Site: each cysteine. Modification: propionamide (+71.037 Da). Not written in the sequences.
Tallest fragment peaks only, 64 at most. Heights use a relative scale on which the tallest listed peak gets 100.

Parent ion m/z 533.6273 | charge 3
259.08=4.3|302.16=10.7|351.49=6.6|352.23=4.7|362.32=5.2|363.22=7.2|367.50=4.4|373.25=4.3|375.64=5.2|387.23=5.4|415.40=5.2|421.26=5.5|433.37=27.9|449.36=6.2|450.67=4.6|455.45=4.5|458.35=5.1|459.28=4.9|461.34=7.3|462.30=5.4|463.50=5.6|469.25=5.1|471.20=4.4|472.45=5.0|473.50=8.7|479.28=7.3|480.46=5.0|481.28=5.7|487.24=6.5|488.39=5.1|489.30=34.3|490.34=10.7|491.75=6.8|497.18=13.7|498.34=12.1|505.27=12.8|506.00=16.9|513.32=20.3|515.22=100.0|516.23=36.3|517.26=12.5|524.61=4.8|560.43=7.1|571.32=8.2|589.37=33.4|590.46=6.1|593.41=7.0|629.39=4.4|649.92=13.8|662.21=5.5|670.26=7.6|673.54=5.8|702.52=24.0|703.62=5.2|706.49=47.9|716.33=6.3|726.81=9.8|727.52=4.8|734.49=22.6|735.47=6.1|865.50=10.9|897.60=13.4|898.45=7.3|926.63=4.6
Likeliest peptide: TQEVLYYISELLK
Match confidence: 99%
Also possible: none
Error: -0.2 ppm | Explained intensity: 41% | Cleavages seen: 7 of 12 | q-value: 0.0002
Peak identities:
- 373.25: y3
- 589.37: y5
- 702.52: y6
- 865.50: y7
- 433.37: y7++
- 515.22: y8++
- 458.35: b4
- 734.49: b6
- 897.60: b7
- 726.81: b12++
- 506.00: b8++ or y8-H2O++
- 571.32: b5 or y9++
- 590.46: y5 13C
- 703.62: y6 13C
- 735.47: b6 13C
- 898.45: b7 13C

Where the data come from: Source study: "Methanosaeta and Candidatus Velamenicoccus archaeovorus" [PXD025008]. Enzyme used for proteolysis: trypsin. Acquisition: CID on LTQ Orbitrap Velos. Expect fragment mass errors of up to 0.5 m/z.